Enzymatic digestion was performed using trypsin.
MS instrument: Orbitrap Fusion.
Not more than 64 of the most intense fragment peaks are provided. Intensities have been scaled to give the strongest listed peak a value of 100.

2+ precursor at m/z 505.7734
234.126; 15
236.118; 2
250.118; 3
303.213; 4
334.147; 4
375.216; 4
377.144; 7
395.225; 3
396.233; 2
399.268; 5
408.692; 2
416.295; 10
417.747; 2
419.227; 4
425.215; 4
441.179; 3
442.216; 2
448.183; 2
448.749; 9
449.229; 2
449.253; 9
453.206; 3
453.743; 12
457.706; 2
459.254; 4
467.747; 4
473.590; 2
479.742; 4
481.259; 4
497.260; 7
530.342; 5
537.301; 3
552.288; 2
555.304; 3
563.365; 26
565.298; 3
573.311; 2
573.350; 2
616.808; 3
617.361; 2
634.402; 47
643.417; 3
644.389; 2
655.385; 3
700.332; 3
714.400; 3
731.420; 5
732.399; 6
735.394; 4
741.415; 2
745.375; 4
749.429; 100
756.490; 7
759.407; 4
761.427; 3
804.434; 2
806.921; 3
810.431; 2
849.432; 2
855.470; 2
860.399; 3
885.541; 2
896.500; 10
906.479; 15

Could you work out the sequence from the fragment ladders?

The precursor's neutral mass is 1009.532 Da, given m/z 505.7734 and charge 2+.

y-ion ladder, read starting at the C-terminus, from H2O plus a proton (19.018):
y2 303.213: +284.195 = possibly K + R
y3 416.295: +113.082 = L/I
y4 563.365: +147.070 = F
y5 634.402: +71.037 = A
y6 749.429: +115.027 = D
y7 896.500: +147.071 = F
Gap between the last y ion and the whole peptide (MH+): 114.04 = N

From a start of one proton (1.007), the b ions read from the N-terminal end:
b? 377.144: +376.137 = a gap, left open
b? 448.183: +71.039 = A

From these steps alone: NFDAFL[284.195 Da]. Any L could be I.

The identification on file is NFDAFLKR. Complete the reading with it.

The gap of 284.195 is KR, calculated 284.196.
Whole peptide: calculated 1009.535 Da, measured 1009.532.

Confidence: 99%
Assigned peaks: 303.213 -> y2; 416.295 -> y3; 563.365 -> y4; 634.402 -> y5; 749.429 -> y6; 375.216 -> y6^2; 896.500 -> y7; 448.749 -> y7^2; 377.144 -> b3; 448.183 -> b4; 399.268 -> y3-NH3; 731.420 -> y6-H2O; 732.399 -> y6-NH3; 234.126 -> a2; 497.260 -> p-NH3^2; 449.253 -> y7^2 isotope